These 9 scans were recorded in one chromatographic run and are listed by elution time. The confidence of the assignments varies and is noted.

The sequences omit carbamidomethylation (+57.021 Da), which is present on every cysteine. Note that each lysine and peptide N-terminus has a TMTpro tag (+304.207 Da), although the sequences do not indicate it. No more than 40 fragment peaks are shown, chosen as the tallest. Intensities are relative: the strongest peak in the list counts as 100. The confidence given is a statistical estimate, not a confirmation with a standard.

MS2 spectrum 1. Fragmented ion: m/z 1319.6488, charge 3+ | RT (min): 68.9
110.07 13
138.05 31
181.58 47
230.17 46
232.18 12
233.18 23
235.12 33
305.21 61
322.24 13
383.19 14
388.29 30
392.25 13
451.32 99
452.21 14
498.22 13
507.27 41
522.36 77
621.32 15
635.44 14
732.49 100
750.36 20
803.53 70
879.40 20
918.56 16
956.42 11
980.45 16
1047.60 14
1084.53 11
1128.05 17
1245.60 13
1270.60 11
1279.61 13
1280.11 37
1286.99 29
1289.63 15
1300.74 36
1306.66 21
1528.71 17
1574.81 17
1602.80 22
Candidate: SDNEETLGRPAQPPNAGESPHS[Phospho]PGVEDAPIAK isolated at M+1
Certainty: 0.95
Next best: SDNEETLGRPAQPPNAGES[Phospho]PHSPGVEDAPIAK isolated at M+1 [0.05]
Modified residues: phosphorylation on S22
Explained intensity: 74%
Observed mass: 3955.925 Da (M+1 peak)
Stretches of unproven order: L7-R9, P10-Q12, P13-E18, P20-S22, P23-V25
Peak assignments, taking the likeliest candidate: 110.07 -> H immonium, 235.12 -> internal PH, 305.21 -> intact tag, 383.19 -> internal PGVE, 392.25 -> b1, 451.32 -> y1, 498.22 -> internal PGVED, 507.27 -> b2, 522.36 -> y2, 621.32 -> b3, 635.44 -> y3, 732.49 -> y4, 750.36 -> b4, 803.53 -> y5, 879.40 -> b5, 918.56 -> y6, 980.45 -> b6, 1047.60 -> y7, 1084.53 -> b18(2+), 1128.05 -> b19(2+), 1279.61 -> b22-H3PO4(2+), 1280.11 -> b22-H3PO4(2+)+i, 1289.63 -> b9-NH3, 1300.74 -> y10, 1306.66 -> b9, 1574.81 -> a12, 1602.80 -> b12

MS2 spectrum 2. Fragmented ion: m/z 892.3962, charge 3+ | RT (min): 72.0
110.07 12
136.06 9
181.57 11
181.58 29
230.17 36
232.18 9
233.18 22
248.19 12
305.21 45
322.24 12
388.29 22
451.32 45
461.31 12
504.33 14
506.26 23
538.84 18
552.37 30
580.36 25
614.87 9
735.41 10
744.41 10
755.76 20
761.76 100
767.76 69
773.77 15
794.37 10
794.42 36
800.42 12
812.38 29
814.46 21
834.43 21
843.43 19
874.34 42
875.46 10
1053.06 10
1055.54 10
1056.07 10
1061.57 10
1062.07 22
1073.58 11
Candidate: RKNS[Phospho]T[Phospho]S[Phospho]GS[Phospho]DFDTK
Certainty: 0.99
Next best: n/a
Modified residues: phosphorylation on S4, phosphorylation on T5, phosphorylation on S6 and phosphorylation on S8
Explained intensity: 22%
Observed mass: 2674.167 Da
Stretches of unproven order: K2-N3, S4-D9, F10-D11
Peak assignments: 305.21 -> intact tag, 451.32 -> y1, 461.31 -> b1, 504.33 -> b3(2+), 538.84 -> b4-H3PO4(2+), 552.37 -> y2, 814.46 -> y4, 1055.54 -> y7-H3PO4

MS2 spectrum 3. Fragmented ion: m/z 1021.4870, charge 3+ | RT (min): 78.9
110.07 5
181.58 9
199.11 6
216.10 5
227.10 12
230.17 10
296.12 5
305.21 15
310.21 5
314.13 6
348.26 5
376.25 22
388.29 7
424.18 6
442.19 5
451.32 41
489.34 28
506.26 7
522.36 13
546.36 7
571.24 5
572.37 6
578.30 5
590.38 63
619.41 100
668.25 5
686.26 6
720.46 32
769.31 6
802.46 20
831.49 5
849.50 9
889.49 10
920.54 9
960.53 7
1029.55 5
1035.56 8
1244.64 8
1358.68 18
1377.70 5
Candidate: ALTPDSAS[Phospho]SGANPESQEDAETPAK isolated at M+1
Certainty: 0.70
Next best: ALTPDSASS[Phospho]GANPESQEDAETPAK isolated at M+1 [0.30]
Observed mass: 3061.439 Da (M+1 peak)
Peak assignments, taking the likeliest candidate: 199.11 -> internal TP, 216.10 -> internal SQ, 227.10 -> internal PE, 296.12 -> internal TPD-H2O, 305.21 -> intact tag, 310.21 -> y3(2+), 314.13 -> internal TPD, 348.26 -> a1, 376.25 -> b1, 442.19 -> internal PESQ, 451.32 -> y1, 489.34 -> b2, 522.36 -> y2, 571.24 -> internal PESQE, 572.37 -> b3-H2O, 590.38 -> b3, 619.41 -> y3, 686.26 -> internal PESQED, 720.46 -> y4, 802.46 -> b5, 831.49 -> y5-H2O, 849.50 -> y5, 889.49 -> b6, 920.54 -> y6, 960.53 -> b7, 1029.55 -> b8-H3PO4, 1035.56 -> y7, 1244.64 -> b11-H3PO4, 1358.68 -> b12-H3PO4

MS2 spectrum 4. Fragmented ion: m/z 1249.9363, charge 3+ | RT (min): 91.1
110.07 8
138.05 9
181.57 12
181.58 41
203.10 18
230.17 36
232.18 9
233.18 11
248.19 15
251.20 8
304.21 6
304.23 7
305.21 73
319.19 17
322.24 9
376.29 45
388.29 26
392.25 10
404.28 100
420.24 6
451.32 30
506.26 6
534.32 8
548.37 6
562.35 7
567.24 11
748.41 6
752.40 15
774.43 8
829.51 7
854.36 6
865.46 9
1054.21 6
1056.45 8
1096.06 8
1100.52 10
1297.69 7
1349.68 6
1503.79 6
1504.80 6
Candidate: VPTTVEDRVSDCTPAVEKPVSDADAS[Phospho]EPS isolated at M+1
Certainty: 0.35
Next best: VPTTVEDRVSDCTPAVEKPVS[Phospho]DADASEPS isolated at M+1 [0.15]; VPTTVEDRVSDCT[Phospho]PAVEKPVSDADASEPS isolated at M+1 [0.05]
Observed mass: 3746.787 Da (M+1 peak)
Peak assignments, taking the likeliest candidate: 203.10 -> y2, 305.21 -> intact tag, 376.29 -> a1, 404.28 -> b1, 752.40 -> b11(2+), 829.51 -> internal PAVEK, 1056.45 -> y11-H3PO4, 1503.79 -> b11, 1504.80 -> b11+i

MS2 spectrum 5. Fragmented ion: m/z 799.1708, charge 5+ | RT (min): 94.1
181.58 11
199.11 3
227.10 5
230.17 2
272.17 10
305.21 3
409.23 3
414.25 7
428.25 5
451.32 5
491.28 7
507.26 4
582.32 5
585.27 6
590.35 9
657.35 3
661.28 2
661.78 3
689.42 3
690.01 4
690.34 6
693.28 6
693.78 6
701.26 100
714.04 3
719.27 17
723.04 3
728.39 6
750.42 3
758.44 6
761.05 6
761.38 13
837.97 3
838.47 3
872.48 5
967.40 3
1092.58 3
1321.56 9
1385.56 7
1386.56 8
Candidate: GEVVS[Phospho]PLANHRLDS[Phospho]PEVNIIPEQDECM[Oxidation]AHPR isolated at M+2
Certainty: 0.85
Next best: n/a
Modified residues: phosphorylation on S5, phosphorylation on S14 and oxidation on M27
Explained intensity: 29%
Observed mass: 3990.818 Da (M+2 peak)
Stretches of unproven order: G1-E2, S5-I20, P21-A28, P30-R31
Peak assignments: 272.17 -> y2, 305.21 -> intact tag, 409.23 -> y3, 491.28 -> b2, 590.35 -> b3, 661.28 -> y11-CH4SO(2+), 661.78 -> y11-CH4SO(2+)+i, 689.42 -> b4, 693.28 -> y11(2+), 693.78 -> y11(2+)+i, 758.44 -> b5-H3PO4, 837.97 -> b13-H3PO4(2+), 838.47 -> b13-H3PO4(2+)+i, 967.40 -> y8-CH4SO, 1321.56 -> y11-CH4SO, 1385.56 -> y11, 1386.56 -> y11+i

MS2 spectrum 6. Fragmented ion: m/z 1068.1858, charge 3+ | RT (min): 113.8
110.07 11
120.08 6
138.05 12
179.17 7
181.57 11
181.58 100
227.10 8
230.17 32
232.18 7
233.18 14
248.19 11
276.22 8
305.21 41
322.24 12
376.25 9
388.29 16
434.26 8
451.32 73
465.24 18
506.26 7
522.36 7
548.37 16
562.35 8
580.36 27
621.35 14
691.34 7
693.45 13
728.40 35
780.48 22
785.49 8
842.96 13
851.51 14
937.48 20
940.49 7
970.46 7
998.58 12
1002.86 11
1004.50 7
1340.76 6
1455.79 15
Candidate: NRPLPNSSAVDLDS[Phospho]S[Phospho]GEFASIEK isolated at M+1
Certainty: 0.90
Next best: n/a
Modified residues: phosphorylation on S14 and phosphorylation on S15
Explained intensity: 43%
Observed mass: 3201.536 Da (M+1 peak)
Stretches of unproven order: N1-L4, P5-A9, L12-E17
Peak assignments: 120.08 -> F immonium, 305.21 -> intact tag, 451.32 -> y1, 562.35 -> y2-H2O, 580.36 -> y2, 621.35 -> b9(2+), 693.45 -> y3, 728.40 -> b11(2+), 780.48 -> y4, 785.49 -> b4, 851.51 -> y5, 998.58 -> y6, 1340.76 -> b10, 1455.79 -> b11

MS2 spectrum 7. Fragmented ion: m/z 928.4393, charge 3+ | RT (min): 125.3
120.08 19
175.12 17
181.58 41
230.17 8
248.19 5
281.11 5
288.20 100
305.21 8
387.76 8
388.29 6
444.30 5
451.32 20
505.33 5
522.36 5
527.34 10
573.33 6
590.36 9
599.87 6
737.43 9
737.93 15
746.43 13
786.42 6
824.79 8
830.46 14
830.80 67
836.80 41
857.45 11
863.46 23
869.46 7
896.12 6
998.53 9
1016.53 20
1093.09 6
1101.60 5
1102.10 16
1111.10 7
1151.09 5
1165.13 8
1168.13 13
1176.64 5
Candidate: TVIRLPS[Phospho]GS[Phospho]GPAS[Phospho]PTTGSAVDIR
Certainty: 0.75
Next best: n/a
Observed mass: 2782.296 Da
Peak assignments: 175.12 -> y1, 288.20 -> y2, 305.21 -> intact tag, 387.76 -> b4(2+), 444.30 -> b5(2+), 505.33 -> b2, 527.34 -> b7-H3PO4(2+), 573.33 -> y5, 998.53 -> y10-H2O, 1016.53 -> y10

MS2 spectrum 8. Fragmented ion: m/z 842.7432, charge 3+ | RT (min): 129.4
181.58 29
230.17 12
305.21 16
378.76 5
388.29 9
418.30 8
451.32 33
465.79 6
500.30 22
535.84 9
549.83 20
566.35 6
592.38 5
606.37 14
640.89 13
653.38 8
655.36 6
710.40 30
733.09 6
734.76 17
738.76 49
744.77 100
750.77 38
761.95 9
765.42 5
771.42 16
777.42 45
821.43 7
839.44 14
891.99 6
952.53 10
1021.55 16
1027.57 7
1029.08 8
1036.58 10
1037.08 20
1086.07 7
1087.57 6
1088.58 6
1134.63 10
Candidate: LIS[Phospho]RSSS[Phospho]VLS[Phospho]LEGSDK
Certainty: 0.70
Next best: LISRSS[Phospho]S[Phospho]VLS[Phospho]LEGSDK [0.10]; LIS[Phospho]RSS[Phospho]SVLS[Phospho]LEGSDK [0.05]; LIS[Phospho]RS[Phospho]SSVLS[Phospho]LEGSDK [0.05]
Observed mass: 2525.208 Da
Peak assignments, taking the likeliest candidate: 305.21 -> intact tag, 378.76 -> b4-H3PO4(2+), 418.30 -> b1, 451.32 -> y1, 465.79 -> b6-H3PO4(2+), 566.35 -> y2, 653.38 -> y3, 655.36 -> b9-H3PO4(2+), 710.40 -> y4, 821.43 -> y5-H2O, 839.44 -> y5, 952.53 -> y6, 1021.55 -> y7-H3PO4, 1134.63 -> y8-H3PO4

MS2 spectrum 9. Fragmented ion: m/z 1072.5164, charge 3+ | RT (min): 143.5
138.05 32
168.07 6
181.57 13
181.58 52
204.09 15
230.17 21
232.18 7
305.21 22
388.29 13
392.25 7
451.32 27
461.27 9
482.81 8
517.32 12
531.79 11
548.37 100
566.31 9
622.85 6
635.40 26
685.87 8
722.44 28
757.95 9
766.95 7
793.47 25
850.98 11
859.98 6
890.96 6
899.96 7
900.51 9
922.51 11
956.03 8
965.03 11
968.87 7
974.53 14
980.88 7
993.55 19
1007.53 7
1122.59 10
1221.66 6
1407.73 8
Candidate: SS[Phospho]KAS[Phospho]LGS[Phospho]LEGEVEAEASSPK
Certainty: 0.90
Next best: S[Phospho]SKAS[Phospho]LGS[Phospho]LEGEVEAEASSPK [0.05]
Modified residues: phosphorylation on S2, phosphorylation on S5 and phosphorylation on S8
Explained intensity: 53%
Observed mass: 3214.527 Da
Stretches of unproven order: S2-A4, S5-E10, G11-E12
Peak assignments, taking the likeliest candidate: 305.21 -> intact tag, 392.25 -> b1, 451.32 -> y1, 461.27 -> b2-H3PO4, 482.81 -> b4-H3PO4(2+), 531.79 -> b4(2+), 548.37 -> y2, 566.31 -> b5-H3PO4(2+), 622.85 -> b6-H3PO4(2+), 635.40 -> y3, 722.44 -> y4, 793.47 -> y5, 922.51 -> y6, 993.55 -> y7, 1122.59 -> y8, 1221.66 -> y9, 1407.73 -> y11

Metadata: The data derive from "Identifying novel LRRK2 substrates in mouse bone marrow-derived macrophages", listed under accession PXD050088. The origin of the sample is Mus musculus. Sample details: material: bone marrow-derived macrophages. Digestion of the proteins employed trypsin. The instrument in this experiment was Orbitrap Eclipse; ions were fragmented by HCD.